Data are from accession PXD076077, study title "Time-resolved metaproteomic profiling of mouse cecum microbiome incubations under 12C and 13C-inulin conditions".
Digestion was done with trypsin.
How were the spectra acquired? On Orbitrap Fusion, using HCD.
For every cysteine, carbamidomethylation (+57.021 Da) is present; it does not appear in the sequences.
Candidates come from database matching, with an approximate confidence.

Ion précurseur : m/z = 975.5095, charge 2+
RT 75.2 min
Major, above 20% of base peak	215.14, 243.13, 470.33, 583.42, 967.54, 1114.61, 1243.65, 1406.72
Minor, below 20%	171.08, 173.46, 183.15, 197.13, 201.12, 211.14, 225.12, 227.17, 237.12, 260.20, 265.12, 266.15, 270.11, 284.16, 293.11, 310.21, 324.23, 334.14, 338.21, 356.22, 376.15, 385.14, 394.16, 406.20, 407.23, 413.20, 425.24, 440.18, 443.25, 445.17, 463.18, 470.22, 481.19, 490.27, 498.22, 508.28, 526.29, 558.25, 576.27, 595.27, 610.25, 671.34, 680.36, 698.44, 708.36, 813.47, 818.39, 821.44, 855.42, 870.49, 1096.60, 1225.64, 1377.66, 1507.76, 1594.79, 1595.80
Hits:
1) ELLSTYEFPGDDIPIIK (confidence 99%)
Calculated monoisotopic mass: 1949.0034 Da
Mass error: +0.6 ppm
Matched intensity: 83%
Backbone bonds with an ion: 13 of 16
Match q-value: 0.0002
Precursor neutral mass: 1949.004 Da
Identified fragments:
ion	m/z
int. IP-CO	183.15
int. LS	201.12
int. IP	211.14
a2+	215.14
b2-H2O+	225.12
int. LL	227.17
int. TY-CO	237.12
b2+	243.13
y2+	260.20
int. TY	265.12
int. PGD	270.11
int. YE	293.11
int. IPI	324.23
b3-H2O+	338.21
b3+	356.22
int. TYE-H2O	376.15
int. PGDD	385.14
int. TYE	394.16
b4-H2O+	425.24
int. YEF	440.18
b4+	443.25
y4+	470.33
int. STYE	481.19
int. PGDDI	498.22
b5-H2O+	526.29
y5+	583.42
int. PGDDIP	595.27
y6+	698.44
y7+	813.47
b7-H2O+	818.39
y8+	870.49
y9+	967.54
y10-H2O+	1096.60
y10+	1114.61
y11-H2O+	1225.64
y11+	1243.65
y12+	1406.72
y13+	1507.76
y14+	1594.79
y14+ iso1	1595.80